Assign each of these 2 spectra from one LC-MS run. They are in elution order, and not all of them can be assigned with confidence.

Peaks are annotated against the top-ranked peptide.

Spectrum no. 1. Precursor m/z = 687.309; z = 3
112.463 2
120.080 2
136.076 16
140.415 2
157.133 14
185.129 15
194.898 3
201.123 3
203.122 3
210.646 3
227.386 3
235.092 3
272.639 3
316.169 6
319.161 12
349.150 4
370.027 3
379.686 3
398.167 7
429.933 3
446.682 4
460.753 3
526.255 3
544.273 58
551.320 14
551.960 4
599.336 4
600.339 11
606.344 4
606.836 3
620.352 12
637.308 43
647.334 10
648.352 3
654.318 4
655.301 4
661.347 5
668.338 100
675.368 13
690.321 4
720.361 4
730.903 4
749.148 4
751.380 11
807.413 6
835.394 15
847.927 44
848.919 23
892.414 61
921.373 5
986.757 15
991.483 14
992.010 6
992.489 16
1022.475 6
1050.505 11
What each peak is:
136.08  imm Y
157.13  a(2)
185.13  b(2)
272.64  y(5)++
316.17  b(3)
319.16  y(3)
349.15  int GYQ
398.17  int PQGD
544.27  y(5)
654.32  y(6)-H2O
655.30  y(6)-NH3
690.32  y(13)-H2O++
835.39  y(7)
892.41  y(8)
991.48  y(9)
992.49  y(9) iso1
Proposed sequence: ALMMESGTTM(ox)VGYQPQGDK (about even) / ALMM(ox)ESGTTMVGYQPQGDK (about even)

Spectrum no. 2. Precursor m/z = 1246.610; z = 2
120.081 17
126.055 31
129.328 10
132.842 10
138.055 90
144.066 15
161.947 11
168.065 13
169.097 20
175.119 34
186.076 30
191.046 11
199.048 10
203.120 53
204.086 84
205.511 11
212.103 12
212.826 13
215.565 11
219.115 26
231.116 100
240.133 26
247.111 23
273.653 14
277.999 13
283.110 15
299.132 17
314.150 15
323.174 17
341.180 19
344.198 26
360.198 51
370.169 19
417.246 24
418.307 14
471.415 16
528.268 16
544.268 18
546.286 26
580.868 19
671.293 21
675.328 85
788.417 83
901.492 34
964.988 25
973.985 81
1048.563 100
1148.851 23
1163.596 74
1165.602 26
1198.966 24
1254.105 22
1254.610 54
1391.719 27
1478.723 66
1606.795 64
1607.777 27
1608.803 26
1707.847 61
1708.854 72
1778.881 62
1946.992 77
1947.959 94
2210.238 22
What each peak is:
120.08  imm F
169.10  int PA
175.12  y(1)
203.12  a(2)
231.12  b(2)
240.13  int PAA
341.18  int PAAT
344.20  b(3)
417.25  y(3)
528.27  y(4)-H2O
546.29  y(4)
675.33  y(5)
788.42  y(6)
901.49  y(7)
964.99  y(17)-H2O++
973.99  y(17)++
1048.56  y(8)
1163.60  y(9)
1391.72  y(11)
1478.72  y(12)
1606.80  y(13)
1707.85  y(14)
1708.85  y(14) iso1
1778.88  y(15)
1946.99  y(17)
Proposed sequence: MVISN(deam)PAATQSDIDFLIEEIER (highly likely)

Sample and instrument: The sample derives from Homo sapiens. Proteins were proteolysed with trypsin. Dissociation method: HCD.